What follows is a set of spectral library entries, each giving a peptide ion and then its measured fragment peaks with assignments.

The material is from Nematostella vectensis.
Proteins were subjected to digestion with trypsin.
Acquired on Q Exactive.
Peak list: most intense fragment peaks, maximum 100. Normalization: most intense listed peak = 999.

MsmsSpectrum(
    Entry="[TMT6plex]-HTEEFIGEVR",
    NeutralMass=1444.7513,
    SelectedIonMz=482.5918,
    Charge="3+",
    ions=[(102.055,327,"immonium E"),(103.055,26),(110.071,40,"immonium H"),(112.087,27,"immonium R-NH3"),(115.087,25),(116.070,40),(120.081,999,"immonium F"),(142.097,53),(157.108,14,"y1-H2O"),(158.092,87,"y1-NH3"),(170.044,15),(175.118,345,"y1"),(176.159,105),(187.071,100,"int GE"),(188.159,23),(198.631,22),(201.122,16),(203.102,45,"int TE-CO"),(213.086,26,"int TE-H2O"),(214.155,12),(225.134,13),(230.170,398,"intact tag"),(231.097,55,"int TE"),(231.112,52),(233.164,100,"int FI-CO"),(239.149,13),(241.081,26,"int EE-H2O"),(249.123,46,"int EF-CO"),(257.160,161,"y2-NH3"),(259.092,33,"int EE"),(261.159,19,"int FI"),(274.186,726,"y2"),(277.118,36,"int EF"),(286.139,43,"int GEV"),(287.170,12,"y5 2+"),(315.258,12),(331.676,14),(338.230,13),(339.233,219,"a1"),(342.127,15,"int TEE-H2O"),(343.253,21),(349.243,32),(360.138,21,"int TEE"),(363.182,20),(366.225,21),(367.228,610,"b1"),(368.192,17),(371.228,14),(376.275,31),(377.237,57),(385.239,17),(399.223,11,"int IGEV"),(419.205,12),(422.270,93),(424.250,56),(424.285,22),(425.213,34),(440.281,113,"a2"),(442.238,13,"y4-H2O"),(443.223,78,"y4-NH3"),(447.223,15,"int EFIG"),(450.265,338,"b2-H2O"),(460.250,901,"y4"),(461.610,22),(468.276,329,"b2"),(474.293,15),(490.317,22),(508.296,12),(525.297,55),(551.312,128),(553.292,22),(556.306,28,"y5-NH3"),(569.323,228,"a3"),(573.334,439,"y5"),(579.307,214,"b3-H2O"),(587.370,110),(596.314,24),(597.317,525,"b3"),(606.345,13),(621.357,26),(680.354,45),(690.339,23),(698.365,205,"a4"),(703.375,13,"y6-NH3"),(708.349,206,"b4-H2O"),(720.402,221,"y6"),(725.358,23),(726.360,916,"b4"),(734.439,29),(805.451,50),(805.475,54),(806.474,184),(809.412,29),(827.423,72),(831.433,49,"y7-H2O"),(845.433,135,"a5"),(849.444,145,"y7"),(855.418,66,"b5-H2O"),(873.428,192,"b5"),(978.484,24,"y8")]
)
Confidence: 0.99

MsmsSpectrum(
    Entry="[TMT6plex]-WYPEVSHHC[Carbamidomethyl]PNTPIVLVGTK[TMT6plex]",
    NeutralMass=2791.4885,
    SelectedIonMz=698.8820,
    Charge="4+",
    ions=[(110.071,133,"immonium H"),(116.071,28),(120.081,44),(136.075,12,"immonium Y"),(157.097,13,"int VG"),(158.136,17),(175.118,15),(176.159,42),(181.097,20,"int TP-H2O"),(183.149,160,"int PI-CO"),(185.164,147,"int IV-CO"),(188.159,14),(199.107,15,"int TP"),(211.143,90,"int PI"),(212.103,23,"int PN"),(213.159,71,"int IV"),(248.180,45),(295.139,29,"int PNT-H2O"),(298.096,35,"int HC[Carbamidomethyl]"),(310.211,43,"int PIV"),(313.150,40,"int PNT"),(344.212,10),(366.176,19),(372.132,12,"int C[Carbamidomethyl]PN"),(376.275,257,"y1"),(388.254,12,"a1"),(390.199,16),(416.248,74,"b1"),(455.170,19),(455.281,19),(457.296,12),(459.312,23,"y2-H2O"),(459.332,252),(472.305,11),(473.180,16,"int C[Carbamidomethyl]PNT"),(477.322,265,"y2"),(490.317,11),(516.333,204,"y3-H2O"),(523.282,21,"int PNTPI"),(533.340,36),(534.344,999,"y3"),(550.788,12),(551.318,15,"a2"),(564.786,32,"b7 2+"),(579.311,128,"b2"),(592.228,12),(597.280,22),(615.401,139,"y4-H2O"),(622.355,10,"int PNTPIV"),(633.411,355,"y4"),(676.364,11,"b3"),(683.320,12),(728.485,36,"y5-H2O"),(746.496,124,"y5"),(804.884,11),(805.405,70,"b4"),(845.563,37,"y6"),(904.476,37,"b5"),(973.494,12,"b6-H2O"),(991.506,48,"b6"),(1100.569,13,"a7"),(1110.550,34,"b7-H2O"),(1128.565,83,"b7"),(1237.627,51,"a8"),(1238.676,27),(1265.625,139,"b8"),(1282.648,20),(1334.646,42),(1396.806,479),(1397.658,97,"a9"),(1407.642,11,"b9-H2O"),(1425.652,375,"b9"),(1591.727,17),(1608.755,37,"a11"),(1618.741,18,"b11-H2O"),(1636.748,267,"b11"),(1665.773,24),(1675.765,29),(1691.790,35),(1693.772,328),(1701.777,29),(1709.799,80,"a12"),(1719.784,649,"b12-H2O"),(1737.795,257,"b12"),(1745.803,15),(1762.828,12),(1790.822,260),(1806.853,17,"a13"),(1816.835,53,"b13-H2O"),(1834.847,145,"b13"),(1902.920,12),(1919.937,114,"a14"),(1929.918,19,"b14-H2O"),(1938.093,11),(1947.932,227,"b14"),(2019.003,23,"a15"),(2031.224,34),(2046.999,82,"b15"),(2160.082,19,"b16"),(2480.642,13)]
)
Confidence: 0.99

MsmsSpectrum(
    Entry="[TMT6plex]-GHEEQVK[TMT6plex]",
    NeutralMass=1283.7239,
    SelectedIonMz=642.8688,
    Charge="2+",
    ions=[(100.103,12),(100.112,13),(101.116,24),(110.071,64,"immonium H"),(140.047,20),(156.122,19),(158.136,124),(173.149,17),(175.119,33),(175.156,47),(176.159,140),(186.153,14),(188.159,90),(229.166,12),(230.170,825,"intact tag"),(247.196,13),(249.098,12),(258.155,17),(259.196,57,"a1"),(267.108,28),(287.191,147,"b1"),(313.244,13),(362.206,29),(376.275,386,"y1"),(378.139,13),(380.262,12),(390.200,25),(396.255,91,"a2"),(405.700,23,"b5 2+"),(424.250,161,"b2"),(436.706,20),(475.343,136,"y2"),(484.737,11),(486.269,13),(490.317,14),(499.776,87,"y6 2+"),(519.242,23),(524.208,14,"int HEEQ"),(525.298,54,"a3"),(553.292,202,"b3"),(568.268,14),(576.783,20),(581.230,11),(585.296,32),(585.391,11,"y3-H2O"),(586.375,33,"y3-NH3"),(594.300,78),(594.896,12),(597.308,20),(603.402,175,"y3"),(619.863,13),(623.277,12),(634.268,26),(634.304,16),(650.347,36),(653.266,18),(654.340,45,"a4"),(682.333,181,"b4"),(699.361,24),(714.433,33,"y4-H2O"),(732.444,193,"y4"),(734.321,14),(752.332,35),(782.397,65,"a5"),(785.353,12),(795.302,11),(810.392,253,"b5"),(841.416,24),(843.478,23,"y5-H2O"),(861.484,172,"y5"),(881.465,66,"a6"),(895.450,24),(898.435,18),(899.400,29),(909.337,11),(909.460,199,"b6"),(918.504,16),(927.355,23),(927.471,76),(970.473,34),(974.500,13),(998.544,97,"y6"),(1012.471,11),(1055.457,32),(1055.566,189),(1064.539,24),(1108.581,13),(1109.467,34),(1109.581,116),(1112.585,23),(1126.486,66),(1126.609,204),(1127.487,297),(1127.598,999),(1138.577,13),(1155.465,13),(1157.469,11),(1218.667,16),(1220.671,177),(1266.720,145)]
)
Confidence: 0.99